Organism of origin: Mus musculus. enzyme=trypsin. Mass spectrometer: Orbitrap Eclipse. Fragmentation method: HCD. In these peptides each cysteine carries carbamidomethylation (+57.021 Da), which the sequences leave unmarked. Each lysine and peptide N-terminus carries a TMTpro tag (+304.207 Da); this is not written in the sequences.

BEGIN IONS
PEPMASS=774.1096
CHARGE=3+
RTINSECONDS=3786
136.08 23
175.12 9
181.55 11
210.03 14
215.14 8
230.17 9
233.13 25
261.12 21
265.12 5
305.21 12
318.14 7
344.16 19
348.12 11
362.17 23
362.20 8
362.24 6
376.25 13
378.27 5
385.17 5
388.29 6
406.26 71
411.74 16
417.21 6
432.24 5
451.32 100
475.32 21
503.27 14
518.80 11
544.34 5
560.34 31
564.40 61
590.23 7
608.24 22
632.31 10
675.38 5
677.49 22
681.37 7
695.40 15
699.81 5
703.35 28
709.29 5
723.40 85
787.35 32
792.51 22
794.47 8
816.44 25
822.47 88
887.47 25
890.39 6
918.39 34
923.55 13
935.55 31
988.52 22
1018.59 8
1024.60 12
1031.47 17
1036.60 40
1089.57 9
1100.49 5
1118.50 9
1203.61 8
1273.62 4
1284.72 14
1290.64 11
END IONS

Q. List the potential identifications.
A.
1. TPGYVITPYTMDLLK | 99%

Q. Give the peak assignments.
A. 451.32 y1, 564.40 y2, 677.49 y3, 792.51 y4, 923.55 y5, 1024.60 y6, 1284.72 y8, 406.26 b1, 560.34 b3, 723.40 b4, 822.47 b5, 935.55 b6, 1036.60 b7, 1018.59 b7-H2O, 378.27 a1, 475.32 a2, 695.40 a4, 794.47 a5, 215.14 int IT, 233.13 int PY-CO, 261.12 int PY, 265.12 int YT, 318.14 int PGY, 344.16 int TPY-H2O, 348.12 int TMD, 362.17 int TPY, 417.21 int PGYV, 608.24 int PYTMD, 136.08 immonium Y, 305.21 whole tag

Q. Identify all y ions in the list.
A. y1, y2, y3, y4, y5, y6 and y8.